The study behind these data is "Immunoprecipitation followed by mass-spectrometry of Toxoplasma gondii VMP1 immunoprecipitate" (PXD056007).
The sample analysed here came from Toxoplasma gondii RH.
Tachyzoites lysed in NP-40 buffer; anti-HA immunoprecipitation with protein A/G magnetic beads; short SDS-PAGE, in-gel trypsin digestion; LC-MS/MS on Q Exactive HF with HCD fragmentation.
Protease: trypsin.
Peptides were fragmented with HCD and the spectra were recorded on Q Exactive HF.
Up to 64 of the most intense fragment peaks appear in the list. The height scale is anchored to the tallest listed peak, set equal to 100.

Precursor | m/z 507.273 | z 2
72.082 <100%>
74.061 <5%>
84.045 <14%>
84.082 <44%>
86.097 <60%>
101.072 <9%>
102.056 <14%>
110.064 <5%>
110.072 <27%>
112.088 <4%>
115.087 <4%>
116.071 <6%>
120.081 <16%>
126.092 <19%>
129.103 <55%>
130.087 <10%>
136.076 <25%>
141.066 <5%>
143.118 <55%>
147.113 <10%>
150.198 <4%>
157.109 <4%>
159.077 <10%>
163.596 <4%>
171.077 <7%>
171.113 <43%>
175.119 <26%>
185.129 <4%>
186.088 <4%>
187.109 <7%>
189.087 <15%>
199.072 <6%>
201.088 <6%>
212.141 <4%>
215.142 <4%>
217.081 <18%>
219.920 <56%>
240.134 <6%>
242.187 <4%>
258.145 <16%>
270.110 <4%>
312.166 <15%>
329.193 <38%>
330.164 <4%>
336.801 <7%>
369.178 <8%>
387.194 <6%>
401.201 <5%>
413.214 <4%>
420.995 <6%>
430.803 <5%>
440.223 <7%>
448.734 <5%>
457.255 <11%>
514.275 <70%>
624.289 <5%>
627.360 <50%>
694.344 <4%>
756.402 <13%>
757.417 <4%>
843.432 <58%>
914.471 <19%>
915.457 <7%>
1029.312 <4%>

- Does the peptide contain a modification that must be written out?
  No reportable modification.

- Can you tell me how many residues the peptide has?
  Number of residues: 10.

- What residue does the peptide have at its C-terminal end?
  Arginine, written R.

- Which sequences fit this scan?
  VASELGQPGR, high, 99%

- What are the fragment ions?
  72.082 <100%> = immonium V
74.061 <5%> = ?
84.045 <14%> = immonium E-H2O
84.082 <44%> = ?
86.097 <60%> = immonium L/I
101.072 <9%> = immonium Q
102.056 <14%> = immonium E
110.064 <5%> = ?
110.072 <27%> = ?
112.088 <4%> = immonium R-NH3
115.087 <4%> = ?
116.071 <6%> = ?
120.081 <16%> = ?
126.092 <19%> = ?
129.103 <55%> = ?
130.087 <10%> = ?
136.076 <25%> = ?
141.066 <5%> = internal AS-H2O
143.118 <55%> = a2+
147.113 <10%> = ?
150.198 <4%> = ?
157.109 <4%> = y1-H2O+
159.077 <10%> = internal AS
163.596 <4%> = ?
171.077 <7%> = ?
171.113 <43%> = b2+
175.119 <26%> = y1+
185.129 <4%> = ?
186.088 <4%> = internal GQ
187.109 <7%> = ?
189.087 <15%> = internal SE-CO
199.072 <6%> = internal SE-H2O
201.088 <6%> = ?
212.141 <4%> = ?
215.142 <4%> = ?
217.081 <18%> = internal SE
219.920 <56%> = ?
240.134 <6%> = b3-H2O+
242.187 <4%> = ?
258.145 <16%> = b3+
270.110 <4%> = ?
312.166 <15%> = y3-NH3+
329.193 <38%> = y3+
330.164 <4%> = internal SEL
336.801 <7%> = ?
369.178 <8%> = b4-H2O+
387.194 <6%> = ?
401.201 <5%> = internal ASEL
413.214 <4%> = y8-H2O++
420.995 <6%> = ?
430.803 <5%> = ?
440.223 <7%> = y4-NH3+
448.734 <5%> = y9-H2O++
457.255 <11%> = y4+
514.275 <70%> = y5+
624.289 <5%> = ?
627.360 <50%> = y6+
694.344 <4%> = ?
756.402 <13%> = y7+
757.417 <4%> = ?
843.432 <58%> = y8+
914.471 <19%> = y9+
915.457 <7%> = ?
1029.312 <4%> = ?

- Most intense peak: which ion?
  The m/z 72.082 peak is immonium V, meaning the immonium ion of valine.

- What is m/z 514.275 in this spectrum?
  The ion at m/z 514.275 is y5+, corresponding to the last 5 residues (GQPGR), charge 1+.

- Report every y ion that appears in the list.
  y1, y3, y4, y5, y6, y7, y8 and y9.

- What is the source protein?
  Rhoptry protein 4 (ROP4, Q5Y808), residues 248 to 257.